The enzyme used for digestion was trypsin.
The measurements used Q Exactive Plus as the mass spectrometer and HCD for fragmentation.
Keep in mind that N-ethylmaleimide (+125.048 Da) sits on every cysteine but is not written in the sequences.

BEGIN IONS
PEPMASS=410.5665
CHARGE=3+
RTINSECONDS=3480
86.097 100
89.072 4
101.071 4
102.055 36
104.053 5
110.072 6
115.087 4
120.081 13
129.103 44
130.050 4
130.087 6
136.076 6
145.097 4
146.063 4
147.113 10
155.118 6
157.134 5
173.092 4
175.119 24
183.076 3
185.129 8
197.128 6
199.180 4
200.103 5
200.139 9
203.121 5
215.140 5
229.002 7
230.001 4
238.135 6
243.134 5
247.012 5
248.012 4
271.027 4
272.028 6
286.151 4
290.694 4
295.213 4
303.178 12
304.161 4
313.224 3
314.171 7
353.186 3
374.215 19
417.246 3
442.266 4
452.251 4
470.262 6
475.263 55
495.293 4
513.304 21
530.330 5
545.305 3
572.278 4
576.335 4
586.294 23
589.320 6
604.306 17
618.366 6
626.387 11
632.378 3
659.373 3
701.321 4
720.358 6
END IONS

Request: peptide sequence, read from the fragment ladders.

Precursor m/z = 410.5665, charge = 3+, neutral mass = 1228.678 Da.

y series read C-terminus first; origin at water plus a proton (19.018):
y1 175.119: +156.101 = R
y2 303.178: +128.059 = Q
y3 374.215: +71.037 = A
y4 475.263: +101.048 = T
y5 604.306: +129.043 = E
Between the last y ion and the whole peptide (MH+): 625.38 = a gap, not read here

b series, read from the N-terminus, beginning at a proton (1.007):
b2 200.139: +199.132 = a gap that may be A + K (this step gives no order)
b3 313.224: +113.085 = L/I
b5 513.304: +200.080 = a gap that may be A + E (this step gives no order)
b6 626.387: +113.083 = L/I

Sequence with mass gaps: [gap 199.132]L[gap 200.080]LETAQR. L stands for leucine or isoleucine, which have the same mass.

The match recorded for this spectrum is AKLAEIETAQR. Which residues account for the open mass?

AK weighs 199.132, for the gap of 199.132.
AE weighs 200.080, for the gap of 200.080.
Peptide mass: 1228.678 Da (calculated).

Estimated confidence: 99%
Peak labels: {"175.119": "y1", "303.178": "y2", "374.215": "y3", "475.263": "y4", "238.135": "y4²⁺", "604.306": "y5", "200.139": "b2", "313.224": "b3", "513.304": "b5", "626.387": "b6", "286.151": "y2-NH3", "586.294": "y5-H2O", "295.213": "b3-H2O", "495.293": "b5-H2O", "145.097": "int TA-CO", "157.134": "int LA-CO", "173.092": "int TA", "185.129": "int LA", "200.103": "int AQ", "215.140": "int EI-CO", "243.134": "int EI", "314.171": "int LAE", "442.266": "int KLAE", "86.097": "Imm-L/I", "101.071": "Imm-Q", "102.055": "Imm-E"}